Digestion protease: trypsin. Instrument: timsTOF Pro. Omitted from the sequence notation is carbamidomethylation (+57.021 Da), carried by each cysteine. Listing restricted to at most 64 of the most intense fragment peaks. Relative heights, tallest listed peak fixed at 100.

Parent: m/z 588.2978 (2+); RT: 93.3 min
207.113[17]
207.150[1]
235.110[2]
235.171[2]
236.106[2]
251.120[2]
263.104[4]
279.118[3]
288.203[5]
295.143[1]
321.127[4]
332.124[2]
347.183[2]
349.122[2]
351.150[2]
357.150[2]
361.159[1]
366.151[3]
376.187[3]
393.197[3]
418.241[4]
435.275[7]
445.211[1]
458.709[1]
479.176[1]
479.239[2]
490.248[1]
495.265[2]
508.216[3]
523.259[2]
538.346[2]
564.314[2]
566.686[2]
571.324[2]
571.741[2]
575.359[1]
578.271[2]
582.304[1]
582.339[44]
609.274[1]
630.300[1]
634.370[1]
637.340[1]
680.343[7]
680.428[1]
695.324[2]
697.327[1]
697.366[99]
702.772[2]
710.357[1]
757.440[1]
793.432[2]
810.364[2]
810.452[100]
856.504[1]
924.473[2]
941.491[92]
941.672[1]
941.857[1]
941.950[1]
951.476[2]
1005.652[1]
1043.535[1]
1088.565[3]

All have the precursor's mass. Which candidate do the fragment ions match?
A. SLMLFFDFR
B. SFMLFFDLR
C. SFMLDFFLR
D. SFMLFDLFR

Answer: C

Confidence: confident, 99%
Ion assignments:
810.45 → y6
697.37 → y5
941.49 → y7
582.34 → y4
207.11 → a2
435.28 → y3
680.34 → y5-NH3
288.20 → y2
418.24 → y3-NH3
263.10 → internal-DF
376.19 → internal-LDF
366.15 → b3
1088.57 → y8
279.12 → internal-FM
523.26 → internal-LDFF
793.43 → y6-NH3
479.24 → b4
235.11 → b2
251.12 → internal-FM-CO
924.47 → y7-NH3
295.14 → internal-FF